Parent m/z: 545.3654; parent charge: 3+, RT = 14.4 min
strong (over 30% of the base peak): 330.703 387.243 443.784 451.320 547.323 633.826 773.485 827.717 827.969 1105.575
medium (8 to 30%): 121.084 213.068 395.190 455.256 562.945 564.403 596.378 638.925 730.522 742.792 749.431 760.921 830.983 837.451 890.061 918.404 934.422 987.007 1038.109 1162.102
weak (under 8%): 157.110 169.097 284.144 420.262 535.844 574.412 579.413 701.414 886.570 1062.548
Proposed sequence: [+304.2071]-NQLLLALLK[+304.2071]
Certainty: 0.99
Also possible: n/a
Calculated mass: 1633.0788 Da
Mass error: -2.7 ppm
Explained intensity: 22%
Cleavages seen: 5 of 8
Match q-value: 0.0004
Species: Homo sapiens
Observed mass: 1633.074 Da
Residues whose order the peaks leave open: N1-Q2, A6-L7
Assignments:
451.320 → y1
547.323 → b2
564.403 → y2
773.485 → b4
886.570 → b5

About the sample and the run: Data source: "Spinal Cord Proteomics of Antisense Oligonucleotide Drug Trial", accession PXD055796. The sample was sourced from Homo sapiens. Conditions of this sample: run type: fraction series; material: spinal cord tissue; extract: high-pH reversed-phase peptide fraction; fraction: 57. Protease: trypsin. Which instrument and fragmentation? Orbitrap Astral and HCD.